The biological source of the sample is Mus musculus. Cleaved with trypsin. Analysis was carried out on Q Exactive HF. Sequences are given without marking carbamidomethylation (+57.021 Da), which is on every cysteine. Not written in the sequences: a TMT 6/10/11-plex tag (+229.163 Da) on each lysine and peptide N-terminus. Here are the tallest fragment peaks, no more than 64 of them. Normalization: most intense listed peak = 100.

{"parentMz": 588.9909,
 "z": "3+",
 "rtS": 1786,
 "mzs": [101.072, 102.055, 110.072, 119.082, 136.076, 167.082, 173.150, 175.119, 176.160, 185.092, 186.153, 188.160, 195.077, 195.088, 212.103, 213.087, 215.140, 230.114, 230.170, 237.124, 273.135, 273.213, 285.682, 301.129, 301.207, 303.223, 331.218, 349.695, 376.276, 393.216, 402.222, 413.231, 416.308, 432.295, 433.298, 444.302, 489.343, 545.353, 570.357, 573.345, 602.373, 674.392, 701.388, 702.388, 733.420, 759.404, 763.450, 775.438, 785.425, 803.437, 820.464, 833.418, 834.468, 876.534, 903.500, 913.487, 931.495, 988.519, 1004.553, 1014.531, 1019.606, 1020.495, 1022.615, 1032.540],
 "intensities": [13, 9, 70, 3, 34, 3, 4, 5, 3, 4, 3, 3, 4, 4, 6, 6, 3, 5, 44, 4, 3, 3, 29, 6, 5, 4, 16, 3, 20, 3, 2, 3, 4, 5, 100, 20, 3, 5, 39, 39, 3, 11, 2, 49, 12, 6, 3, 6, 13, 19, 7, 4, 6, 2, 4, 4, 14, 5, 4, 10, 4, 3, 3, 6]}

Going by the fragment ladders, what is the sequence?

With m/z 588.9909 and charge 3+, the precursor has a neutral mass of 1763.951 Da.

From a start of water plus a proton (19.018), the y ions read from the C-terminal end:
y1 376.276: +357.258 = K(+229.16)
y2 433.298: +57.022 = G
y3 570.357: +137.059 = H
y4 733.420: +163.063 = Y
y5 834.468: +101.048 = T
What is left from the last y ion to MH+: 930.49 = residues not identified by this step

b series, read from the N-terminus, starting from a proton (1.007):
b1 331.218: +330.211 = T with the terminal +229.16
b2 444.302: +113.084 = L/I
b3 573.345: +129.043 = E
b4 702.388: +129.043 = E
b5 803.437: +101.049 = T
b6 931.495: +128.058 = Q
b7 1032.540: +101.045 = T

Record: peptide TLEETQTYHGK, matched; mass 1763.946 Da, calculated. The steps do not tell L from I, so the letters chosen there are not shown by the ladders.

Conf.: secure, 99%
Explained peaks:
376.276  y1+
433.298  y2+
570.357  y3+
285.682  y3++
733.420  y4+
834.468  y5+
331.218  b1+
444.302  b2+
573.345  b3+
702.388  b4+
803.437  b5+
931.495  b6+
1032.540  b7+
785.425  b5-H2O+
913.487  b6-H2O+
1014.531  b7-H2O+
303.223  a1+
416.308  a2+
545.353  a3+
674.392  a4+
775.438  a5+
903.500  a6+
1004.553  a7+
195.088  internal HG
212.103  internal TQ-H2O
230.114  internal TQ
273.135  internal YH-CO
301.129  internal YH
101.072  Imm-Q
102.055  Imm-E
110.072  Imm-H
136.076  Imm-Y
230.170  whole tag